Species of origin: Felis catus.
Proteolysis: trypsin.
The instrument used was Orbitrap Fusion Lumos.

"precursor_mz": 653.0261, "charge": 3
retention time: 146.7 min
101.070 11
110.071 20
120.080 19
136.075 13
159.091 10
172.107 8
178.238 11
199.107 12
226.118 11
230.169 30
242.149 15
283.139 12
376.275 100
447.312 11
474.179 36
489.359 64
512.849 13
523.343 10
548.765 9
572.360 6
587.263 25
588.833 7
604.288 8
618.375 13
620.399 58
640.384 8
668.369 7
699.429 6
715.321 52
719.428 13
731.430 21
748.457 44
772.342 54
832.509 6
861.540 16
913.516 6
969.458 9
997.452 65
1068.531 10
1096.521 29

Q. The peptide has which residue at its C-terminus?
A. Lysine, symbol K.

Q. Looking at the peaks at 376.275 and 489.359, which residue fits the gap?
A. The gap is 113.084, which matches leucine or isoleucine (L/I), residue mass 113.084.

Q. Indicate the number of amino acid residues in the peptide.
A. Residue count: 14.

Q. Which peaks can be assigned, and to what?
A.
ion	m/z
y1+	376.275
y2+	489.359
y3+	620.399
y4+	748.457
y5+	861.540
b3+	474.179
b4+	587.263
b5+	715.321
b6+	772.342
b8+	997.452
b9+	1096.521
b9++	548.765
y4-NH3+	731.430
a8+	969.458
a9+	1068.531
int. PQ	226.118
int. LQ	242.149
int. QGP	283.139
Imm-Q	101.070
Imm-H	110.071
Imm-Y	136.075
cleaved tag	230.169

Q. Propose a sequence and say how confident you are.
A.
- (ac)-MYHLQGPQVLQMLK(tmt)	99%

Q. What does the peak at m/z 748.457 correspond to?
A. Peak at m/z 748.457, assigned y4+: the last 4 residues (QMLK), charge 1+.

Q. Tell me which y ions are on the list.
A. y1, y2, y3, y4 and y5.